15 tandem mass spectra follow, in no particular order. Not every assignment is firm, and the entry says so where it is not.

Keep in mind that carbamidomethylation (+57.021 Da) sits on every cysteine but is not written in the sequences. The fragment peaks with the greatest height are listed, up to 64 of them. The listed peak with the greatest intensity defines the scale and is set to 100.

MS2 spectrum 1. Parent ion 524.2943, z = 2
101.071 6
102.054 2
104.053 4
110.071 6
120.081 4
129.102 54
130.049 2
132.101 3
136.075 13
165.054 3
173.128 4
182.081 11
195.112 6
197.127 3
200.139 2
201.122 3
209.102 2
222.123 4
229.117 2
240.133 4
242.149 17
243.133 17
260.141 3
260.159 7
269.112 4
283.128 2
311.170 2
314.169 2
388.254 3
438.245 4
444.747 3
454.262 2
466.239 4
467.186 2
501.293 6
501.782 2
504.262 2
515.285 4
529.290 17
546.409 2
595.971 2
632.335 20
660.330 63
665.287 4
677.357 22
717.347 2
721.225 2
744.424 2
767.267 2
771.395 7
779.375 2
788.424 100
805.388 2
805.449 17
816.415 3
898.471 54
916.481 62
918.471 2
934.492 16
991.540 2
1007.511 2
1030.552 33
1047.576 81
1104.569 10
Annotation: y1 at 132.101 | y2 at 260.159 | y3 at 388.254 | b5 at 529.290 | b6 at 660.330 | b7 at 788.424 | b8 at 916.481 | y2-H2O at 242.149 | y2-NH3 at 243.133 | b7-NH3 at 771.395 | b8-H2O at 898.471 | a5 at 501.293 | a6 at 632.335 | parent-H2O++ at 515.285 | parent at 1047.576 | int. MK at 260.141 | immonium Q at 101.071 | immonium M at 104.053
Plausible peptides:
1. RAMGLMKQL: 0.90
Bonds covered: 4 of 8; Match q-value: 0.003

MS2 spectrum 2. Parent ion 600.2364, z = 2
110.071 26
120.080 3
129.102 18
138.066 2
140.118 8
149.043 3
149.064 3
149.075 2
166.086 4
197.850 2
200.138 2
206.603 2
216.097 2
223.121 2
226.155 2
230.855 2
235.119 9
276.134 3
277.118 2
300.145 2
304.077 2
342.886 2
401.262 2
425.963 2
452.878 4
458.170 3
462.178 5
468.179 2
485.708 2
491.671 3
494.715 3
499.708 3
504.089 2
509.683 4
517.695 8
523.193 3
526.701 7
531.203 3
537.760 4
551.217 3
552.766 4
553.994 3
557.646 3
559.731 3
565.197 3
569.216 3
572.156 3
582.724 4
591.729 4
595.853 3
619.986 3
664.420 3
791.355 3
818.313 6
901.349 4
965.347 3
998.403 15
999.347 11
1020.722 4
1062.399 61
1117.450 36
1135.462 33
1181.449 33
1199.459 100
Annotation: nothing assigned
Plausible peptides: not identified

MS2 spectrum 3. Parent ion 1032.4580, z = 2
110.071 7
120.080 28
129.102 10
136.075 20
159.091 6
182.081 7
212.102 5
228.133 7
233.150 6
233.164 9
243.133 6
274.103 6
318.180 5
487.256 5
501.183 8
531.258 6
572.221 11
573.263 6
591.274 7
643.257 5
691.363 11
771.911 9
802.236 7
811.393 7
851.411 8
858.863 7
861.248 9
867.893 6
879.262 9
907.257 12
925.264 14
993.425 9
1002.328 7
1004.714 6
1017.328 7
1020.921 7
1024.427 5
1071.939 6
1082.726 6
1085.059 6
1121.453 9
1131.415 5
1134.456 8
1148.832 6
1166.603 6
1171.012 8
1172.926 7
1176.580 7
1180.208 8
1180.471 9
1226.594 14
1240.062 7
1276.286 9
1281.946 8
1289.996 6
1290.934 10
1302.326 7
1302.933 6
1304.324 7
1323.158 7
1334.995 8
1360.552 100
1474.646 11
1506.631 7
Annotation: nothing assigned
Plausible peptides: unassigned

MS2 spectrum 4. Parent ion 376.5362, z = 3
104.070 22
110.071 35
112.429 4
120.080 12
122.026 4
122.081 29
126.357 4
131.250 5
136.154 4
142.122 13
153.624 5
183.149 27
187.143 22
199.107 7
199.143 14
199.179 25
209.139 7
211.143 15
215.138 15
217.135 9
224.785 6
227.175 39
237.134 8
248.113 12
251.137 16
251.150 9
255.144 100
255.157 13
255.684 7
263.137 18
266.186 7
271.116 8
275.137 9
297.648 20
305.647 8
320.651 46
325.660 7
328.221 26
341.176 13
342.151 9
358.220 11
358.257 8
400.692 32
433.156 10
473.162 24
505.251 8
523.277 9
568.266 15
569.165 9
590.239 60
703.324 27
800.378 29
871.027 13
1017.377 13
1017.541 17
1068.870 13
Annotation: b2 at 227.175 | b3 at 328.221 | b8 at 800.378 | a2 at 199.179
Plausible peptides:
1. LLTDANGDPVL: 0.25

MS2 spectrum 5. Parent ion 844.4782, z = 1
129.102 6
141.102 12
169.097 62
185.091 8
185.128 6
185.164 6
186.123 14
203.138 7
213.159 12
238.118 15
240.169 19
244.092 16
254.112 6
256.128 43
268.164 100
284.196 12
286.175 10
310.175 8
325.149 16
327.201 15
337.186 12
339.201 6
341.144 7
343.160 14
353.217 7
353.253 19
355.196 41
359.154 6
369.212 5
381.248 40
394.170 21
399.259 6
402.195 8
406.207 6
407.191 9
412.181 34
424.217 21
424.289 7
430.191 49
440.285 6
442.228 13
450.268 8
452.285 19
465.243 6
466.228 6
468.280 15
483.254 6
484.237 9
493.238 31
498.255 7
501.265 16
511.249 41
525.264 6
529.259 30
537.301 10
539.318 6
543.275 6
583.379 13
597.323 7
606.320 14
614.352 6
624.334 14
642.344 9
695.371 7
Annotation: y2 at 203.138 | y6 at 583.379 | b4 at 359.154 | b5 at 430.191 | b6 at 529.259 | b7 at 642.344 | y2-H2O at 185.128 | b4-H2O at 341.144 | b5-H2O at 412.181 | b6-H2O at 511.249 | b7-H2O at 624.334 | b8-H2O at 695.371 | a5 at 402.195 | a6 at 501.265 | a7 at 614.352 | int. SPA-H2O at 238.118 | int. SPA at 256.128 | int. PAV at 268.164 | int. AVL at 284.196 | int. SSPA at 343.160 | int. SPAV at 355.196 | int. PAVL at 381.248 | int. PAVLA at 452.285
Plausible peptides:
1. SSSPAVLAL: 0.95
Bonds covered: 5 of 8; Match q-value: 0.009

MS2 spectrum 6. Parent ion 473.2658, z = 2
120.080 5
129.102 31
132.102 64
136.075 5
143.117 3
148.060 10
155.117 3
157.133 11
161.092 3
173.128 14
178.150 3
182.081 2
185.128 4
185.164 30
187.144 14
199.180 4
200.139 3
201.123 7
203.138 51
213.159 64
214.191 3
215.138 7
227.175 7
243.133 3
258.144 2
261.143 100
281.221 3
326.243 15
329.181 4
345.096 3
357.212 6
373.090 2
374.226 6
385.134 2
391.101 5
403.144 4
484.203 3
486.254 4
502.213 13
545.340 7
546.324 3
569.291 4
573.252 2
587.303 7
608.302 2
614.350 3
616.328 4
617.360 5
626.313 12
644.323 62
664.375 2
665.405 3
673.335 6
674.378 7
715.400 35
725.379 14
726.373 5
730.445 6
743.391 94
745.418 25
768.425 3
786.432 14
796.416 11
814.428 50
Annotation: y1 at 132.102 | y2 at 203.138 | y7 at 745.418 | b2 at 201.123 | b3 at 329.181 | b6 at 614.350 | b7 at 743.391 | b8 at 814.428 | y2-H2O at 185.128 | b7-H2O at 725.379 | b7-NH3 at 726.373 | b8-H2O at 796.416 | a2 at 173.128 | a7 at 715.400 | a8 at 786.432
Plausible peptides:
1. VTQALTEAL: 0.90
Bonds covered: 5 of 8; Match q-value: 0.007

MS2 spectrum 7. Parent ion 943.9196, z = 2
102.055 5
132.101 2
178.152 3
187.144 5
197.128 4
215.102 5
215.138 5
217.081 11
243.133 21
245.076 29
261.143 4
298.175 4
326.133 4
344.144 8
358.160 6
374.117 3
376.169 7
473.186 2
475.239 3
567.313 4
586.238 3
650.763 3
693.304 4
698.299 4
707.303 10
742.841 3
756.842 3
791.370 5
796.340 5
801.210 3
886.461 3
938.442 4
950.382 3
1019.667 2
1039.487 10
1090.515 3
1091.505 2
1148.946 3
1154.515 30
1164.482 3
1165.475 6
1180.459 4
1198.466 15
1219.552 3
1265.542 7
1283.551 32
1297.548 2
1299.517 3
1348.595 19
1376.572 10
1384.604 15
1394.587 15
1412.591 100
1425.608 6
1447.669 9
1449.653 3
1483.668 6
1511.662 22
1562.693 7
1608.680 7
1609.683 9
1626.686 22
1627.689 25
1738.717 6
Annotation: nothing assigned
Plausible peptides: no confident match

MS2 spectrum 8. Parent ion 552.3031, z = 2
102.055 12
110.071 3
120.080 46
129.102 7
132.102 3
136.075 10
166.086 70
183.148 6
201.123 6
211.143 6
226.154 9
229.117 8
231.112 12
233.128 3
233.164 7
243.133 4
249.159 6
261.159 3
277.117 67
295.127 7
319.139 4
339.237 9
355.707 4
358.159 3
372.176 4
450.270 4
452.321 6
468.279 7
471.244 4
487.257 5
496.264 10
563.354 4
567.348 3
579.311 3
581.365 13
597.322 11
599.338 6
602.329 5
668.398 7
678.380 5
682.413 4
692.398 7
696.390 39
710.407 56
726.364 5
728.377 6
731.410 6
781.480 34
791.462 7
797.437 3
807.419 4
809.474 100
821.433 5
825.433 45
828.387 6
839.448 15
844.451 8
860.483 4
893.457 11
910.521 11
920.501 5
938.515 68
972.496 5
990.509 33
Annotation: y1 at 166.086 | y2 at 295.127 | b5 at 597.322 | b6 at 696.390 | b7 at 809.474 | b8 at 938.515 | y2-H2O at 277.117 | b5-H2O at 579.311 | b6-H2O at 678.380 | b7-H2O at 791.462 | b8-H2O at 920.501 | a6 at 668.398 | a7 at 781.480 | a8 at 910.521 | int. LE at 243.133 | int. LEE at 372.176 | immonium E at 102.055 | immonium F at 120.080
Plausible peptides:
1. KLEEPVLEF: 0.85
Bonds covered: 4 of 8; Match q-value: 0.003

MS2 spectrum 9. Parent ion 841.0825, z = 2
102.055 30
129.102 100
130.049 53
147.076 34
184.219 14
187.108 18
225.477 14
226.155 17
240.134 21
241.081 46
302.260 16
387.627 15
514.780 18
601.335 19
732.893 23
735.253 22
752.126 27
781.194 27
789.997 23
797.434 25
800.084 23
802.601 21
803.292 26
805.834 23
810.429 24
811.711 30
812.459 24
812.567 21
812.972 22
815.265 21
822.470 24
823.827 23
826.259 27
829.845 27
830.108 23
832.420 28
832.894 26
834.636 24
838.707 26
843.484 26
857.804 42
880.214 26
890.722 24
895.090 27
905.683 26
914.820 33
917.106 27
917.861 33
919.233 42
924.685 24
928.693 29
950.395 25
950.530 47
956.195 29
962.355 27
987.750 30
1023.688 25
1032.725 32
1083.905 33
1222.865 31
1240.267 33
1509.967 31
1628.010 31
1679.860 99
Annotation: nothing assigned
Plausible peptides: not identified

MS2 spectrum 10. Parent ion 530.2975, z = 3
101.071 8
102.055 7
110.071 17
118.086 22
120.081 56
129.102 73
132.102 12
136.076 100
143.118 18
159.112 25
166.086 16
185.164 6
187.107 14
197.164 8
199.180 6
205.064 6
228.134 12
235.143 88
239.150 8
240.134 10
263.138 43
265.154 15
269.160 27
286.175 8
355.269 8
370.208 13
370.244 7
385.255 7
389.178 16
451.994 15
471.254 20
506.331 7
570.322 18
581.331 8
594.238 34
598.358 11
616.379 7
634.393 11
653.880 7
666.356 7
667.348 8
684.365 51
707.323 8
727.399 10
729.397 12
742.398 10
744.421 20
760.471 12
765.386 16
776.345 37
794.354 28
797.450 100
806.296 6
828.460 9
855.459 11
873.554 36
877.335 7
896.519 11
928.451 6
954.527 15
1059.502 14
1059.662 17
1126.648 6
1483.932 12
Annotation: nothing assigned
Plausible peptides: not identified

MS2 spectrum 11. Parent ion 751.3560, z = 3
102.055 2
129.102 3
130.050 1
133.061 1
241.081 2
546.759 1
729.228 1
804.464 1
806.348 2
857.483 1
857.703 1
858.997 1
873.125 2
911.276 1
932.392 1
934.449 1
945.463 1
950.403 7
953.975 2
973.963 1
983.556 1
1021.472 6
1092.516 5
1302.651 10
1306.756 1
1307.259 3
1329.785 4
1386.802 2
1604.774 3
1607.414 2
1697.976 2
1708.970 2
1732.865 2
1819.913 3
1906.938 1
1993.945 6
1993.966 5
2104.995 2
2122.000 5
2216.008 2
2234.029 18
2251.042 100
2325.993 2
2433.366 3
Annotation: nothing assigned
Plausible peptides: no confident match

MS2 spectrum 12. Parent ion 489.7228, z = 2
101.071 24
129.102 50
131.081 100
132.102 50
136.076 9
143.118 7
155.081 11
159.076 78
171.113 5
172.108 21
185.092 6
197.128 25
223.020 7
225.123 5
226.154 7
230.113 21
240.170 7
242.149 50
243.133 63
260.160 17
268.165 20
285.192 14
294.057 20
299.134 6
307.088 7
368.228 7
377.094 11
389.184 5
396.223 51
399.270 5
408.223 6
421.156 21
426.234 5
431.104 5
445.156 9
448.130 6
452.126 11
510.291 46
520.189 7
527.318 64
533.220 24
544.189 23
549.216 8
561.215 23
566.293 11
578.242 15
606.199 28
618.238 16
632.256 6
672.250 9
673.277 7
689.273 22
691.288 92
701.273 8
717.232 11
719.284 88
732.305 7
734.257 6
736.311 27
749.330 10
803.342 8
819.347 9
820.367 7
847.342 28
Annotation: nothing assigned
Plausible peptides: unknown

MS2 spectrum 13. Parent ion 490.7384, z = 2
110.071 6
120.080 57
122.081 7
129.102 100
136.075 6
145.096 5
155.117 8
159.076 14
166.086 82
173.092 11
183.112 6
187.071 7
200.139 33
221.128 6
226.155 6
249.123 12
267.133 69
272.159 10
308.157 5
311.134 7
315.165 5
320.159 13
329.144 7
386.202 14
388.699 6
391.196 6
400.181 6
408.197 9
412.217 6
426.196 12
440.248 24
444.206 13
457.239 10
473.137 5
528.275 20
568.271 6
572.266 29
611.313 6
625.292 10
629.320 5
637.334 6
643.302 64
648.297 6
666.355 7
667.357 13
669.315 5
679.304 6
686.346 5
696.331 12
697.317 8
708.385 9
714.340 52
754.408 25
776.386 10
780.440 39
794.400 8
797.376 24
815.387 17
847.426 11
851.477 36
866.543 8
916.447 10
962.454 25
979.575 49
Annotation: y1 at 166.086 | y2 at 267.133 | y7 at 794.400 | b2 at 187.071 | b3 at 315.165 | b4 at 444.206 | b5 at 572.266 | b6 at 643.302 | b7 at 714.340 | b8 at 815.387 | b8++ at 408.197 | y2-H2O at 249.123 | y3-H2O at 320.159 | y4-H2O at 391.196 | y6-H2O at 648.297 | y7-H2O at 776.386 | y7-H2O++ at 388.699 | y8-H2O at 847.426 | b4-H2O at 426.196 | b6-H2O at 625.292 | b7-H2O at 696.331 | b7-NH3 at 697.317 | b8-H2O at 797.376 | a2 at 159.076 | a7 at 686.346 | int. AT-CO at 145.096 | int. AT at 173.092 | int. AK at 200.139 | int. EQA-H2O at 311.134 | int. EQA at 329.144 | int. KEQ at 386.202 | int. EQAA at 400.181 | int. AKEQ at 457.239 | immonium F at 120.080
Plausible peptides:
1. DAKEQAATF: 0.98
Bonds covered: 7 of 8; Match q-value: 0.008

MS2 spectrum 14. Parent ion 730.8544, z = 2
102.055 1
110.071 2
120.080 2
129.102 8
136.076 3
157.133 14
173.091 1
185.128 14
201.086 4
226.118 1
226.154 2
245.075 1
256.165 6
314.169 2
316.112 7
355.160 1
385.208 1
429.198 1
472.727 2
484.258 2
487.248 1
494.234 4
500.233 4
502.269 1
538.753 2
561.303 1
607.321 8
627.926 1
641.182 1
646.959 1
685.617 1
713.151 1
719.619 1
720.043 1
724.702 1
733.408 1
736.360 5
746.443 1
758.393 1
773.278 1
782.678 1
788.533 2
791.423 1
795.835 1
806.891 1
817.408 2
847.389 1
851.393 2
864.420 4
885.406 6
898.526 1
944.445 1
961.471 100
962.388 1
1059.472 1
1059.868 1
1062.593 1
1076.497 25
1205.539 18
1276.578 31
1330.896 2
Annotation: y4 at 494.234 | y5 at 607.321 | y6 at 736.360 | y7 at 864.420 | y8 at 961.471 | y9 at 1076.497 | y9++ at 538.753 | y10 at 1205.539 | y11 at 1276.578 | b2 at 185.128 | b3 at 256.165 | b4 at 385.208 | b5 at 500.233 | y7-NH3 at 847.389 | y8-NH3 at 944.445 | y8-NH3++ at 472.727 | y9-NH3 at 1059.472 | a2 at 157.133 | int. AE-CO at 173.091 | int. AE at 201.086 | int. PQ at 226.118 | int. ED at 245.075 | int. LAE at 314.169 | int. AED at 316.112 | int. PQE at 355.160 | int. LAED at 429.198 | immonium E at 102.055 | immonium F at 120.080
Plausible peptides:
1. ALAEDPQELRDGF: 0.99
Bonds covered: 8 of 12; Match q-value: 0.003

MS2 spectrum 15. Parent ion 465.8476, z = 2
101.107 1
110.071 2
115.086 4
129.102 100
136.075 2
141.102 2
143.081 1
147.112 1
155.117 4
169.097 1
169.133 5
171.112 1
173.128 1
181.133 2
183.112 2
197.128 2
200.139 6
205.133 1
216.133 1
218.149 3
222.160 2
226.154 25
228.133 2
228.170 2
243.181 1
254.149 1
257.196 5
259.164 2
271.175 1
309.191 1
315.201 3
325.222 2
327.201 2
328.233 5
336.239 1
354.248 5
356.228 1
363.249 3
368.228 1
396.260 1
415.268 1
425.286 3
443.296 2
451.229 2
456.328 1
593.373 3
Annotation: nothing assigned
Plausible peptides: no peptide assigned

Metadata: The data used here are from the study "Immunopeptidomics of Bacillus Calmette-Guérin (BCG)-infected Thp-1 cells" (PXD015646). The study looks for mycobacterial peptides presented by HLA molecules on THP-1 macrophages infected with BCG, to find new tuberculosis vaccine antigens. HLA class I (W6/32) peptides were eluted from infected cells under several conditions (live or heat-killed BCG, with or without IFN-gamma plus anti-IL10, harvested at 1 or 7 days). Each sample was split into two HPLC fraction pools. The peptides were analyzed without enzymatic digestion. What were the spectra measured on? Orbitrap Fusion Lumos.